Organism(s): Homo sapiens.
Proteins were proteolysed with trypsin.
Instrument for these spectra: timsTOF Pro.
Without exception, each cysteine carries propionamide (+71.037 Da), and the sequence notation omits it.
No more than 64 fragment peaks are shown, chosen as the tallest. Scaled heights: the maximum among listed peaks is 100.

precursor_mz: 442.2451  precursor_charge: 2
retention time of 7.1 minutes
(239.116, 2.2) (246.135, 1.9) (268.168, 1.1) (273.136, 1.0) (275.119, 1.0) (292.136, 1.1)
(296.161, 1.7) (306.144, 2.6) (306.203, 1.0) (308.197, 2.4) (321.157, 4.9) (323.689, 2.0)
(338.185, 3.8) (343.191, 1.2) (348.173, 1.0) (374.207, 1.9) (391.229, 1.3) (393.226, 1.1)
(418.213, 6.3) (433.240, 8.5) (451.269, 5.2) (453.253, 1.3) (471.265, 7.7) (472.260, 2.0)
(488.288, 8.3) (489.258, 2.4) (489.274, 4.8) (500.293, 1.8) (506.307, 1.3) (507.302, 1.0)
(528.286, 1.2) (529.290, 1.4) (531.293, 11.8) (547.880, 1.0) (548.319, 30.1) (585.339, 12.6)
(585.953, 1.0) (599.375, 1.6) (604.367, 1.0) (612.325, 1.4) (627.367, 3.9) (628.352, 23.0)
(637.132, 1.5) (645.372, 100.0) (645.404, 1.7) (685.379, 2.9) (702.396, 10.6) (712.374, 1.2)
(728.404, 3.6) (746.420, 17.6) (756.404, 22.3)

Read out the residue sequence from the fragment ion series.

The precursor at m/z 442.2451 with charge 2+ has a neutral mass of 882.476 Da.

From a start of water plus a proton (19.018), the y ions read from the C-terminal end:
y2 338.185: +319.167 = perhaps R + Y (order unknown)
y3 451.269: +113.084 = L/I
y4 548.319: +97.050 = P
y5 645.372: +97.053 = P
y6 746.420: +101.048 = T
Remaining mass between the last y ion and MH+: 137.06 = H

Reading, N- to C-terminus: HTPPL<gap 319.167> (unresolved stretches are given as masses). I and L are not distinguished.

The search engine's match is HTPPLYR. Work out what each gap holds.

319.167 Da is YR, whose residues add up to 319.164.
The whole peptide comes to 882.471 Da, against 882.476 measured.

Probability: 99%
Ions assigned:
b2+ 239.116
int. TPP 296.161
int. PPL 308.197
y2-NH3+ 321.157
y2+ 338.185
int. PLY 374.207
p-H2O++ 433.240
y3+ 451.269
int. PPLY 471.265
b5-H2O+ 528.286
y4-NH3+ 531.293
y4+ 548.319
y5-NH3+ 628.352
y5+ 645.372
y6-H2O+ 728.404
y6+ 746.420